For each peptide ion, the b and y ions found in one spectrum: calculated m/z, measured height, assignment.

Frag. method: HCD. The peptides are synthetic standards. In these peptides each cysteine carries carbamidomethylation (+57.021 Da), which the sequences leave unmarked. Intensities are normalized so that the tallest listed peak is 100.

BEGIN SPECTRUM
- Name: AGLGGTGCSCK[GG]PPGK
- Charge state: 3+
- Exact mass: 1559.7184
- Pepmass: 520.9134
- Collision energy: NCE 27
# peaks
{129.066, 6} <b2>
{147.113, 2} <y1>
{204.134, 2} <y2>
{242.150, 8} <b3>
{299.171, 4} <b4>
{301.187, 12} <y3>
{398.240, 68} <y4>
{400.708, 2} <y6²⁺>
{444.224, 3} <y7²⁺>
{524.239, 5} <y8²⁺>
{552.750, 12} <y9²⁺>
{603.274, 14} <y10²⁺>
{631.784, 25} <y11²⁺>
{640.378, 9} <y5>
{660.295, 100} <y12²⁺>
{716.837, 15} <y13²⁺>
{745.348, 20} <y14²⁺>
{800.408, 8} <y6>
{887.440, 15} <y7>
{921.355, 1} <b10>
{1047.471, 3} <y8>
{1104.492, 4} <y9>
END SPECTRUM

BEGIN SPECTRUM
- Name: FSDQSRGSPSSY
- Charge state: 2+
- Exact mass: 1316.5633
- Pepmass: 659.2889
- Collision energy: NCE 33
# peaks
{182.081, 100} <y1>
{235.108, 34} <b2>
{269.113, 97} <y2>
{350.135, 7} <b3>
{356.145, 8} <y3>
{377.180, 3} <y7²⁺>
{433.194, 9} <b8²⁺>
{453.198, 50} <y4>
{478.193, 5} <b4>
{481.720, 6} <b9²⁺>
{525.236, 4} <b10²⁺>
{721.326, 15} <b6>
{753.353, 8} <y7>
{778.348, 6} <b7>
{840.385, 32} <y8>
{865.380, 100} <b8>
{968.443, 26} <y9>
{1049.465, 45} <b10>
{1083.470, 49} <y10>
{1136.497, 16} <b11>
{1170.502, 36} <y11>
END SPECTRUM

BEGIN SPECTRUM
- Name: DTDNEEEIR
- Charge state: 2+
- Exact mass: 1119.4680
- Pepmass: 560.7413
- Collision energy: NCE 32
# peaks
{175.119, 40} <y1>
{217.082, 46} <b2>
{288.203, 42} <y2>
{332.109, 6} <b3>
{417.246, 29} <y3>
{446.152, 3} <b4>
{546.288, 61} <y4>
{575.194, 5} <b5>
{675.331, 45} <y5>
{789.374, 55} <y6>
{904.401, 100} <y7>
END SPECTRUM

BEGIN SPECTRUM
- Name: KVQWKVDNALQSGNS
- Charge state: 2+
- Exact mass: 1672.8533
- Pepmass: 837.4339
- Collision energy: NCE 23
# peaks
{220.093, 10} <y2>
{277.114, 10} <y3>
{356.229, 15} <b3>
{364.146, 34} <y4>
{492.205, 58} <y5>
{542.309, 17} <b4>
{591.835, 10} <b10²⁺>
{605.289, 24} <y6>
{655.864, 50} <b11²⁺>
{670.404, 27} <b5>
{699.380, 61} <b12²⁺>
{723.852, 12} <y13²⁺>
{727.891, 30} <b13²⁺>
{769.472, 27} <b6>
{773.386, 12} <y14²⁺>
{784.913, 100} <b14²⁺>
{790.369, 17} <y8>
{884.499, 27} <b7>
{905.396, 15} <y9>
{998.542, 12} <b8>
{1004.464, 12} <y10>
{1069.579, 17} <b9>
{1132.559, 13} <y11>
{1182.663, 72} <b10>
{1310.722, 37} <b11>
{1318.639, 20} <y12>
END SPECTRUM